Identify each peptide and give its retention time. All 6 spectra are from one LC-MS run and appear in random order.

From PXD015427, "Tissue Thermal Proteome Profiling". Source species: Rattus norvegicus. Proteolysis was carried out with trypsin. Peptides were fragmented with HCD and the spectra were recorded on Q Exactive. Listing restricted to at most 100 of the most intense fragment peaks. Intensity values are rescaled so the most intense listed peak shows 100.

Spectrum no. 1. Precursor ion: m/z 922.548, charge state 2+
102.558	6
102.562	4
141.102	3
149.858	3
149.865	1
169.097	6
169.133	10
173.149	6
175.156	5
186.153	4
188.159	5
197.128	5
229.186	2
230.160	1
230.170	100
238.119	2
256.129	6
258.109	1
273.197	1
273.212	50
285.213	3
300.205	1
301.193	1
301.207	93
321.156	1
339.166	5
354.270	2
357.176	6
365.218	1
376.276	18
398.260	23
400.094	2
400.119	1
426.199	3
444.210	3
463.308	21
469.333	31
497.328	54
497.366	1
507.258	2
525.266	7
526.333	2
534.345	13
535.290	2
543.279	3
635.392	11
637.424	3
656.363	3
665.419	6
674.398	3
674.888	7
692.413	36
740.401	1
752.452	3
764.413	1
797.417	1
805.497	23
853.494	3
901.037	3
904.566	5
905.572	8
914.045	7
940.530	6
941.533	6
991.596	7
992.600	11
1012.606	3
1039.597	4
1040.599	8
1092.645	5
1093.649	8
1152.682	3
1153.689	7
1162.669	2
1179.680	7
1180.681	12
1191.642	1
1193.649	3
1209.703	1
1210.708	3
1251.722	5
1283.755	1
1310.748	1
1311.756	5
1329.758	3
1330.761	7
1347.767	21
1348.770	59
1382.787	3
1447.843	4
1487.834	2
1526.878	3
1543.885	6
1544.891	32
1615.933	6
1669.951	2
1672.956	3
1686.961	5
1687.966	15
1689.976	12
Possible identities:
1. [+229.1629]-APVPASTSVLGTASK[+229.1629]	99%
Annotation:
PA-CO internal 141.102
PA internal 169.097
PV-CO internal 169.133
PV internal 197.128
whole tag 230.170
PAS-H2O internal 238.119
PAS internal 256.129
a1 273.212
b1 301.207
PAST internal 357.176
PVPA internal 365.218
y1 376.276
b2 398.260
PASTS internal 444.210
y2 463.308
a3 469.333
b3 497.328
y3 534.345
PASTSV internal 543.279
y4 635.392
a5 637.424
b5 665.419
y5 692.413
b6 752.452
y6 805.497
b7 853.494
y7 904.566
b8 940.530
b8 isotope 941.533
y8 991.596
b9 1039.597
y9 1092.645
b10 1152.682
y10 1179.680
b11 1209.703
b12 1310.748
y12-H2O 1329.758
y12 1347.767
y14 1543.885
Recorded at 44.1 min

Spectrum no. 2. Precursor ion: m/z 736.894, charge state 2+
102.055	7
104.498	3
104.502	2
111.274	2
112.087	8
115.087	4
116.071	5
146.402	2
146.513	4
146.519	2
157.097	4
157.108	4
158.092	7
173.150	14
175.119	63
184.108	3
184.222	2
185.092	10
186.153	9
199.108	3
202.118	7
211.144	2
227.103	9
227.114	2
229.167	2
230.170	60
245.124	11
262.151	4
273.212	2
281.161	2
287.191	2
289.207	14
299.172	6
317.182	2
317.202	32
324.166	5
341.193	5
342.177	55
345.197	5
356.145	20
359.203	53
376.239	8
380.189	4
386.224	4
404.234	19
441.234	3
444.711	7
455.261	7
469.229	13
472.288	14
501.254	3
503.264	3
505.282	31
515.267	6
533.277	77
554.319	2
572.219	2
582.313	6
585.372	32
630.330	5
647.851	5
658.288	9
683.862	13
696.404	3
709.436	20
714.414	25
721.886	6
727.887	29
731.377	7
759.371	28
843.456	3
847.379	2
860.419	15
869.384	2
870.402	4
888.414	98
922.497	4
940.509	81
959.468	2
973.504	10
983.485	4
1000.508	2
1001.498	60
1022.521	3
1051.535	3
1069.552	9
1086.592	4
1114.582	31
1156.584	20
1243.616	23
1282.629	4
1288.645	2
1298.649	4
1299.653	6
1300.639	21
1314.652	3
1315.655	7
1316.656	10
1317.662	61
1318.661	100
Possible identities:
1. [+229.1629]-SSEPEEIIPSR	99%
Annotation:
imm(E) 102.055
imm(R-NH3) 112.087
PS-CO internal 157.097
y1-H2O 157.108
y1-NH3 158.092
y1 175.119
PS internal 185.092
EP-CO internal 199.108
IP internal 211.144
EP internal 227.103
whole tag 230.170
y2-NH3 245.124
y2 262.151
a1 289.207
b1 317.202
y3-H2O 341.193
y3-NH3 342.177
EPE internal 356.145
y3 359.203
a2 376.239
b2-H2O 386.224
b2 404.234
y4-NH3 455.261
PEEI internal 469.229
y4 472.288
a3 505.282
b3-H2O 515.267
b3 533.277
PEEII internal 582.313
y5 585.372
b4 630.330
y6-H2O 696.404
y6 714.414
parent-H2O 2+ 727.887
a5 731.377
b5 759.371
y7 843.456
a6 860.419
b6-H2O 870.402
b6 888.414
y8-H2O 922.497
y8 940.509
a7 973.504
b7-H2O 983.485
b7 1001.498
y9-H2O 1051.535
y9 1069.552
a8 1086.592
b8 1114.582
y10 1156.584
Recorded at 34.6 min

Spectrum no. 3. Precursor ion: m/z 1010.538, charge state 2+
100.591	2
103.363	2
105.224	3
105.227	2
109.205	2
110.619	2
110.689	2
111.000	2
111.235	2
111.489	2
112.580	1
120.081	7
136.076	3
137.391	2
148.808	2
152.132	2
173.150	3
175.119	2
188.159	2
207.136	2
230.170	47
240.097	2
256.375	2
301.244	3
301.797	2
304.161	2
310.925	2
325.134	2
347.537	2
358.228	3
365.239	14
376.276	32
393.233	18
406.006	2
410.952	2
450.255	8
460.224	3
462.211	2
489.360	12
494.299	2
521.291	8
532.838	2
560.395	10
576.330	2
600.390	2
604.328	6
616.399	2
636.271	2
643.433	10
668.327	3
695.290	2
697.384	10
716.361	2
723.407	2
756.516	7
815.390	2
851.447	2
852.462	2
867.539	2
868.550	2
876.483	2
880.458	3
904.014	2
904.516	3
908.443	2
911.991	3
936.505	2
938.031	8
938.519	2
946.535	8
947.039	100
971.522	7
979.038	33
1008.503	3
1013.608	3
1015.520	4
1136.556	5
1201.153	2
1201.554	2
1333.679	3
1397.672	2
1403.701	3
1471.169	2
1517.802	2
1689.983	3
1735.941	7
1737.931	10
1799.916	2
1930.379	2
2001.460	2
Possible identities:
1. [+229.1629]-YGAM[+15.9949]FQEQLM[+15.9949]ALK[+229.1629]	99%
Annotation:
imm(F) 120.081
imm(Y) 136.076
whole tag 230.170
a1 365.239
y1 376.276
b1 393.233
b2 450.255
QLM[+15.9949]A internal 460.224
y2 489.360
b3 521.291
y3 560.395
b4-CH4SO 604.328
y4-CH4SO 643.433
b4 668.327
y5-CH4SO 756.516
b5 815.390
b7-CH4SO 1008.503
b8-CH4SO 1136.556
Recorded at 53.4 min

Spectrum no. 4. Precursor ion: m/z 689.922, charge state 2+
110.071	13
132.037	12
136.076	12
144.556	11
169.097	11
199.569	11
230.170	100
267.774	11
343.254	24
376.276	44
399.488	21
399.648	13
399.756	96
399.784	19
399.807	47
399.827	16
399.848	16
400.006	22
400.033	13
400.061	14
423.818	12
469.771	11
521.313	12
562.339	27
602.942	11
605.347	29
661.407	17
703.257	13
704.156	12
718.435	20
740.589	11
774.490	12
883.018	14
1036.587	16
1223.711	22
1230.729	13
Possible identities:
1. [+229.1629]-LFDLVGEK[+229.1629]	98%
Annotation:
whole tag 230.170
b1 343.254
y1 376.276
y3 562.339
b3 605.347
y4 661.407
b4 718.435
y5 774.490
y7 1036.587
Recorded at 60.7 min

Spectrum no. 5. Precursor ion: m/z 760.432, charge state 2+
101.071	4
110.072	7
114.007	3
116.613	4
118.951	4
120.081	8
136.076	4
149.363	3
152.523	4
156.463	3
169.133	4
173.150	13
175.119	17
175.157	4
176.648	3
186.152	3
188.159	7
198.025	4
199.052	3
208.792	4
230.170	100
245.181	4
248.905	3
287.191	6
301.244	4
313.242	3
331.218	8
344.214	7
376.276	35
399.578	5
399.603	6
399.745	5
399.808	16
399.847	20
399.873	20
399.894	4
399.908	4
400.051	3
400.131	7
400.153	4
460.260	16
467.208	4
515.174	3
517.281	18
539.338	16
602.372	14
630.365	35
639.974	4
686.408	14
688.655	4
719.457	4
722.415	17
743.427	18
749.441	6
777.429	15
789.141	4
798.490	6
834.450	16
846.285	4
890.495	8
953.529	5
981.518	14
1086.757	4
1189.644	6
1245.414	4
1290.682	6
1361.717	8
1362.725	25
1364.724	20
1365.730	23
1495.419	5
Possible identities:
1. [+229.1629]-TEGLFGFYK[+229.1629]	99%
Annotation:
imm(F) 120.081
imm(Y) 136.076
whole tag 230.170
b1 331.218
y1 376.276
b2 460.260
b3 517.281
y2 539.338
a4 602.372
b4 630.365
y3 686.408
y4 743.427
a5 749.441
b5 777.429
b6 834.450
y5 890.495
a7 953.529
b7 981.518
y8 1189.644
Recorded at 58.2 min

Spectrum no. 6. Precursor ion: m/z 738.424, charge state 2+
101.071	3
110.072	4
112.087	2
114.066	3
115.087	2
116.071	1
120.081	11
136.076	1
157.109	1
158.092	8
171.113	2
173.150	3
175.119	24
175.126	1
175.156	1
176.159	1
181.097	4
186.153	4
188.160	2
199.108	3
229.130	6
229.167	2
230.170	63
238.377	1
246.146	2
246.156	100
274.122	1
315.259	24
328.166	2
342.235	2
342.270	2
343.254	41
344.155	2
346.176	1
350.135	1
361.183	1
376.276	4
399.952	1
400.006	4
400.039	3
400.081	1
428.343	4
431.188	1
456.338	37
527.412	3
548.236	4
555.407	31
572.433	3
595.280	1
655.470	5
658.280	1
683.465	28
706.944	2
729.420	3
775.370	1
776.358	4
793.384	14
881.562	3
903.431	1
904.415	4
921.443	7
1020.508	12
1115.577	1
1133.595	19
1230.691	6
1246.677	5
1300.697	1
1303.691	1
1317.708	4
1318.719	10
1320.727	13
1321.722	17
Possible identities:
1. [+229.1629]-ILVQPTFSDAR	99%
Annotation:
imm(Q) 101.071
imm(R-NH3) 112.087
imm(F) 120.081
y1-H2O 157.109
y1-NH3 158.092
PT-CO internal 171.113
y1 175.119
PT-H2O internal 181.097
PT internal 199.108
y2-NH3 229.130
whole tag 230.170
y2 246.156
a1 315.259
PTF-H2O internal 328.166
b1 343.254
y3-NH3 344.155
PTF internal 346.176
FSD internal 350.135
y3 361.183
a2 428.343
y4-NH3 431.188
b2 456.338
a3 527.412
PTFSD internal 548.236
b3 555.407
y5 595.280
a4 655.470
b4 683.465
parent-H2O 2+ 729.420
y7-H2O 775.370
y7-NH3 776.358
y7 793.384
b6 881.562
y8-H2O 903.431
y8-NH3 904.415
y8 921.443
y9 1020.508
y10-H2O 1115.577
y10 1133.595
b9 1230.691
Recorded at 49.3 min